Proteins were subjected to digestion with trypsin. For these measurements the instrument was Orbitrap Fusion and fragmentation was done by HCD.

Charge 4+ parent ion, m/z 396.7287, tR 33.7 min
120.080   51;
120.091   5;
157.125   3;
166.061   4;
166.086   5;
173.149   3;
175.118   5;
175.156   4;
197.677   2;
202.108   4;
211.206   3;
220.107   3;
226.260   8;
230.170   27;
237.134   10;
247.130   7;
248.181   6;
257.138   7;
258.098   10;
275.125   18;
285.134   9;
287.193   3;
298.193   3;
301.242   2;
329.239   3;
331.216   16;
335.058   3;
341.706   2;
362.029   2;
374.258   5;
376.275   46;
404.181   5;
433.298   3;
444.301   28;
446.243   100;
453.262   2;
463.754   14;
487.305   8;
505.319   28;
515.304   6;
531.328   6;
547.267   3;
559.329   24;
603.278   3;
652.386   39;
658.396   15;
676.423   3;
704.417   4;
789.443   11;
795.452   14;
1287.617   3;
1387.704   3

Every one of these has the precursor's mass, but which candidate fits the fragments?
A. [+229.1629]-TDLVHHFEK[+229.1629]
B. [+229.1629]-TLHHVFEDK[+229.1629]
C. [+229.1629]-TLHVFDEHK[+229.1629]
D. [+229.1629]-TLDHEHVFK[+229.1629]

[+229.1629]-TDLVHHFEK[+229.1629], choice A.

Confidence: confident
Annotated peaks:
376.275 → y1
505.319 → y2
652.386 → y3
789.443 → y4
463.754 → y5²⁺
331.216 → b1
446.243 → b2
559.329 → b3
658.396 → b4
795.452 → b5
487.305 → y2-H2O
531.328 → a3
237.134 → int(VH)
247.130 → int(HH-CO)
257.138 → int(HF-CO)
275.125 → int(HH)
285.134 → int(HF)
120.080 → imm F
230.170 → intact tag